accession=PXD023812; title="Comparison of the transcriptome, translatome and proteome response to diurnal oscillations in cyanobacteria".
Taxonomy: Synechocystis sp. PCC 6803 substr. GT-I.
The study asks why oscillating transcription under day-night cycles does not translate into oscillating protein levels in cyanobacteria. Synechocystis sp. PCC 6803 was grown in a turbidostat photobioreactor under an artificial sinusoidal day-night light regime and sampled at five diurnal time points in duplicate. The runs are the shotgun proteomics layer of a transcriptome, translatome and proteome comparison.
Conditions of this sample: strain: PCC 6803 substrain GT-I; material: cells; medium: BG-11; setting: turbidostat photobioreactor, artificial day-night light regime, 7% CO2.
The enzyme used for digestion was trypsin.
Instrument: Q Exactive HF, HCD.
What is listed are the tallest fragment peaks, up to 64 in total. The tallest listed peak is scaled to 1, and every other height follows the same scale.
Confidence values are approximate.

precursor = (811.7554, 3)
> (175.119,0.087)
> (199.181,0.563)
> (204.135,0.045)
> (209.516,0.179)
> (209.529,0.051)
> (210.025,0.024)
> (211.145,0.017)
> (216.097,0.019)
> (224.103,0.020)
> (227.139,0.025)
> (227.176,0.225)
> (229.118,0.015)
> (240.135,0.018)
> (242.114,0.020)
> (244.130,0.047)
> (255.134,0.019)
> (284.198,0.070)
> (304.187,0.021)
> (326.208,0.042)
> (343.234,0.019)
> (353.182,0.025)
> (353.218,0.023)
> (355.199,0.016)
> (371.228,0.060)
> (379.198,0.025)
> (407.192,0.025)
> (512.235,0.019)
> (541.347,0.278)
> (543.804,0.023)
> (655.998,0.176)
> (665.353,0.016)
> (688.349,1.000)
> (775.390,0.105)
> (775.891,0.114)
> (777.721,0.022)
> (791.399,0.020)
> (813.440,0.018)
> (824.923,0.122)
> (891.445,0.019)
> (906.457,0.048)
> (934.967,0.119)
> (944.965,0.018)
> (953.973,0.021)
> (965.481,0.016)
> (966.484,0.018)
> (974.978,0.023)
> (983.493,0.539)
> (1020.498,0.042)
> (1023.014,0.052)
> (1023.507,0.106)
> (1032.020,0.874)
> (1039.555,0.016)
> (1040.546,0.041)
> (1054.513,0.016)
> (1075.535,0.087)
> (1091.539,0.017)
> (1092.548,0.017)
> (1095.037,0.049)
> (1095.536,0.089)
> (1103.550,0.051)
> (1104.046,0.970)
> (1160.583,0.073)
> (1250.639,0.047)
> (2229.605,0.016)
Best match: LIGSPPGYVGYNEGGQLTEAVRR [very high]
Mods: none
Calculated mass: 2432.2448 Da
Precursor mass error: -0.2 ppm
Matched intensity: 64%
From protein: ATP-dependent Clp protease regulatory subunit (clpC, Q55662)
Location: 586-608
Fragment annotation: y1 at 175.119, a2 at 199.181, internal GSP-H2O at 224.103, b2 at 227.176, internal GSP at 242.114, b3 at 284.198, a4 at 343.234, b4-H2O at 353.218, internal IGSP at 355.199, b4 at 371.228, y10 2+ at 543.804, y12 2+ at 665.353, y14 2+ at 775.390, y14 2+ iso1 at 775.891, y15 2+ at 824.923, y16 2+ at 906.457, y17 2+ at 934.967, y18-NH3 2+ at 974.978, y18 2+ at 983.493, y19-H2O 2+ at 1023.014, y19-NH3 2+ at 1023.507, y19 2+ at 1032.020, y20 2+ at 1075.535, y21-H2O 2+ at 1095.037, y21-NH3 2+ at 1095.536, y21 2+ at 1104.046, y22 2+ at 1160.583